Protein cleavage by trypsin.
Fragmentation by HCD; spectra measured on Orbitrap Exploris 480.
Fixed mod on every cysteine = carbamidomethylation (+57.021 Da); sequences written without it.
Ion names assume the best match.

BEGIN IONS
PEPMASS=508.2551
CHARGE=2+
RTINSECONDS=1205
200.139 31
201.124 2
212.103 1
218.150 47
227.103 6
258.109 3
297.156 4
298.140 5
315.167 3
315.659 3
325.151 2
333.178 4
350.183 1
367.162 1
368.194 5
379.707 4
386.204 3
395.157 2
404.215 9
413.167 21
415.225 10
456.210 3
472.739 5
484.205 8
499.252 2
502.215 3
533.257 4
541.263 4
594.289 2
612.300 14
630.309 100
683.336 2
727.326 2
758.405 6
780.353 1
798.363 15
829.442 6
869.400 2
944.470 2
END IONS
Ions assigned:
m/z 218.150: y2 +AK
m/z 333.178: y3 +D
m/z 404.215: y4 +A
m/z 533.257: y5 +E
m/z 630.309: y6 +P
m/z 315.659: y6++
m/z 758.405: y7 +K
m/z 379.707: y7++
m/z 829.442: y8 +A
m/z 415.225: y8++
m/z 944.470: y9 +D
m/z 472.739: y9++
m/z 258.109: b3 +ADA
m/z 386.204: b4 +K
m/z 612.300: b6 +PE
m/z 683.336: b7 +A
m/z 798.363: b8 +D
m/z 869.400: b9 +A
m/z 200.139: y2-H2O
m/z 201.124: y2-NH3
m/z 315.167: y3-H2O
m/z 368.194: b4-H2O
m/z 594.289: b6-H2O
m/z 298.140: b6-NH3++
m/z 780.353: b8-H2O
m/z 499.252: p-H2O++
m/z 227.103: PE internal
m/z 413.167: PEAD internal
m/z 484.205: PEADA internal
Top hit: ADAKPEADAK (confidence 99%)
Chemical formula: C42H70N12O17
Calculated mass: 1014.4982 Da
Matched intensity: 94%
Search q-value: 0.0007
Observed mass: 1014.496 Da
Residues the ladder does not order: none